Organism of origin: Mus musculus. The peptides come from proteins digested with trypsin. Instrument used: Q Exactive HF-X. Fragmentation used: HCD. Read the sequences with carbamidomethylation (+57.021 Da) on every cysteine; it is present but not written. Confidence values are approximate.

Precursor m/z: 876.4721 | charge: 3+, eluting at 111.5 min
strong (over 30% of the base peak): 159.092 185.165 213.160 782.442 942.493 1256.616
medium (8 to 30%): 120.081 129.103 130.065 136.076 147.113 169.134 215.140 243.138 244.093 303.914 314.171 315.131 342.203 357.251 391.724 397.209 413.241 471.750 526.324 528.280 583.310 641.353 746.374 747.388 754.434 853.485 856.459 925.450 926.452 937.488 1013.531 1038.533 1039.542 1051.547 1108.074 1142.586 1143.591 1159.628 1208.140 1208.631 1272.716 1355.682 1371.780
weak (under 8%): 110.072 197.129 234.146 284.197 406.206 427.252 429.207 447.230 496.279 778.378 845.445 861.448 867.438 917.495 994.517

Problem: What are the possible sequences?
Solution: VLEALDLYNKLVNEAPVYSVYSK (confidence 99%)

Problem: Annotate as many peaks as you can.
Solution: 129.103 -> y1-H2O | 136.076 -> Y immonium | 147.113 -> y1 | 169.134 -> int PV-CO | 185.165 -> a2 | 197.129 -> int PV | 213.160 -> b2 | 234.146 -> y2 | 244.093 -> int NE | 314.171 -> int LEA | 315.131 -> int NEA | 342.203 -> b3 | 397.209 -> y3 | 406.206 -> int YNK | 413.241 -> b4 | 427.252 -> int LEAL | 471.750 -> y8(2+) | 496.279 -> y4 | 526.324 -> b5 | 583.310 -> y5 | 641.353 -> b6 | 746.374 -> y6 | 754.434 -> b7 | 845.445 -> y7 | 917.495 -> b8 | 937.488 -> y16(2+) | 942.493 -> y8 | 1013.531 -> y9 | 1051.547 -> y18(2+) | 1108.074 -> y19(2+) | 1142.586 -> y10 | 1143.591 -> y20(2+) | 1159.628 -> b10 | 1208.140 -> y21(2+) | 1256.616 -> y11 | 1272.716 -> b11 | 1355.682 -> y12 | 1371.780 -> b12

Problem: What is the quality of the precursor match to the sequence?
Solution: Expected m/z 876.4704; deviation +1.9 ppm.